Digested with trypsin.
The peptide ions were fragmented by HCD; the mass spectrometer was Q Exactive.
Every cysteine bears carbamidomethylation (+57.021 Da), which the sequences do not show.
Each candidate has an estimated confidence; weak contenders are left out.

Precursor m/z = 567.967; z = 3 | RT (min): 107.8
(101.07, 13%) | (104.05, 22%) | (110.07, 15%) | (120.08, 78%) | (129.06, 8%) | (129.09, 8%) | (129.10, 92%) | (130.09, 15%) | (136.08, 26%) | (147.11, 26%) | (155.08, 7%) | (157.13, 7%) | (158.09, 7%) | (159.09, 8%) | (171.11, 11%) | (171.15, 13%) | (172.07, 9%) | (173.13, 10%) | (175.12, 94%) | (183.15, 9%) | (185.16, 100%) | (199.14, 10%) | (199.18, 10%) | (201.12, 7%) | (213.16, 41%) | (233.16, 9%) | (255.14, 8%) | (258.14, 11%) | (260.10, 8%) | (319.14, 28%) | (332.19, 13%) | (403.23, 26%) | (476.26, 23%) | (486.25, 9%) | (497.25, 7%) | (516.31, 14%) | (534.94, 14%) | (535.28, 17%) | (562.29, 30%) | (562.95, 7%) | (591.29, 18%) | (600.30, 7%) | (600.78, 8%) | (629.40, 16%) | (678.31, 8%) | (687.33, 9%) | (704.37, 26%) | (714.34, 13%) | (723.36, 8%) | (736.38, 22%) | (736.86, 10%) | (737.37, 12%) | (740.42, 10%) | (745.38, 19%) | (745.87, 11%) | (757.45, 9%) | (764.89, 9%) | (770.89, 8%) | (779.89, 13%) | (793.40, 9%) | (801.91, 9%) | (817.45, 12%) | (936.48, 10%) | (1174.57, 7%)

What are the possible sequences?
VLDSAVNDMQLIAGQK, probability 0.99

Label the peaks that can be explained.
immonium Q 101.07, immonium M 104.05, y1-H2O 129.10, y1-NH3 130.09, y1 147.11, a2 185.16, b2 213.16, y2-NH3 258.14, y3 332.19, y4 403.23, b5 486.25, y14 3+ 497.25, y5 516.31, y15 3+ 534.94, y15 3+ M+1 535.28, p-NH3 3+ 562.29, y6 629.40, y14-NH3 2+ 736.86, y7-NH3 740.42, y7 757.45, y15-NH3 2+ 793.40, y15 2+ 801.91